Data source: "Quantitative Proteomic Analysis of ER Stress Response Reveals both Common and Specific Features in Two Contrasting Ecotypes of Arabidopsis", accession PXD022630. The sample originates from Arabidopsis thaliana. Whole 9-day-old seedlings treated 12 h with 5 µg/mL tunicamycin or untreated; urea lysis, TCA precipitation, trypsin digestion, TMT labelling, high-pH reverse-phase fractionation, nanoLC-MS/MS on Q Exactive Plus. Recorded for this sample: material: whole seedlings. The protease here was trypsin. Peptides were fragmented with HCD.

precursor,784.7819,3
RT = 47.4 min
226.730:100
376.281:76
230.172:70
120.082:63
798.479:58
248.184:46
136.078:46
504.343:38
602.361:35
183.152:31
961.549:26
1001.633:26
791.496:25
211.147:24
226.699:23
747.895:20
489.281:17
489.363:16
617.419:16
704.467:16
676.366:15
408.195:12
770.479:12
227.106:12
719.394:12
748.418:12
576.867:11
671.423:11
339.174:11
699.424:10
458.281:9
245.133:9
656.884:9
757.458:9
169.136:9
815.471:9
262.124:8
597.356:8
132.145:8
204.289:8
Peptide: (+229.16)-VC(+57.02)LPVYFNEPLSSLQK(+229.16)
Posterior probability: 0.50
Not ruled out: (+229.16)-VC(+57.02)LPVYFNEPISSLQK(+229.16), probability 0.50
Leucine and isoleucine cannot be told apart here.
Annotation for the first candidate: immonium F (120.082), immonium Y (136.078), int. LP-CO (183.152), int. LP (211.147), int. EP (227.106), intact tag (230.172), int. FN (262.124), y1 (376.281), b2 (489.281), y2 (504.343), b3 (602.361), y3 (617.419), a4 (671.423), b4 (699.424), y4 (704.467), y5 (791.496), b5 (798.479), b6 (961.549), y7 (1001.633)